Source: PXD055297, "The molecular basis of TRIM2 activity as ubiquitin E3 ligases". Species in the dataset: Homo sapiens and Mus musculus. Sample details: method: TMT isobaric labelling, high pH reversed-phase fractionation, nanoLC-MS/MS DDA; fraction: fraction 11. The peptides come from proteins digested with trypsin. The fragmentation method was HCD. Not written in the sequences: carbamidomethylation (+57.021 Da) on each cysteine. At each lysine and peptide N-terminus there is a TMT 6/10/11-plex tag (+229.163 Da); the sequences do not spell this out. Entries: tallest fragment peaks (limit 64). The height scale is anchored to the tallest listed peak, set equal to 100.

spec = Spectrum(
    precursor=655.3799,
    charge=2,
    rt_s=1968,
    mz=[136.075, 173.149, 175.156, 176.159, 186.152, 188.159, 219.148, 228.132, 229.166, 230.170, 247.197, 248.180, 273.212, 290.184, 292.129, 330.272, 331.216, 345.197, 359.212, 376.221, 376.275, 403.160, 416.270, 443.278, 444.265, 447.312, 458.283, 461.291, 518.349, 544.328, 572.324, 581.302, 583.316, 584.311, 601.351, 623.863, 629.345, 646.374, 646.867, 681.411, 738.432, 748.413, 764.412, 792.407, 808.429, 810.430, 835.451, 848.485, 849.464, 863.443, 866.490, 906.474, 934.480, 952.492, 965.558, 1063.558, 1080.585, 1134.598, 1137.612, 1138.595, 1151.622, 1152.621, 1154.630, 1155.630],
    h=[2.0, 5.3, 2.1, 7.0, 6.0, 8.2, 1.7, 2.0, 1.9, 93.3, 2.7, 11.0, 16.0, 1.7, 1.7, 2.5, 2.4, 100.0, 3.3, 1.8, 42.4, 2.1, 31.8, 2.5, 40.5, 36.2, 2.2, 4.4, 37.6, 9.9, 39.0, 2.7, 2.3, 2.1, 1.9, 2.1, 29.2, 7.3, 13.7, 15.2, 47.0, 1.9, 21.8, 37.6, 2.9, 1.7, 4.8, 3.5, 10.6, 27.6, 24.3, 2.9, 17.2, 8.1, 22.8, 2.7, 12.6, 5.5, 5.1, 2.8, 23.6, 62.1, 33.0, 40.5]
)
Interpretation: DVQGYAAK - high
Mods: only the fixed ones | Share of listed intensity explained: 70% | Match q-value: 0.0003 | Observed mass: 1308.745 Da | Peptide ends: one end was not made by the enzyme
Peak assignments:
m/z 345.197: b1
m/z 230.170: whole tag
m/z 738.432: y5
m/z 376.275: y1
m/z 444.265: b2
m/z 572.324: b3
m/z 518.349: y3
m/z 792.407: b5
m/z 447.312: y2
m/z 416.270: a2
m/z 629.345: b4
m/z 863.443: b6
m/z 866.490: y6
m/z 965.558: y7
m/z 764.412: a5
m/z 934.480: b7
m/z 681.411: y4
m/z 646.867: precursor-NH3++
m/z 849.464: y6-NH3
m/z 544.328: a3
m/z 646.374: precursor-H2O++
m/z 835.451: a6
m/z 136.075: imm Y
m/z 228.132: internal VQ
m/z 601.351: a4
m/z 292.129: internal GYA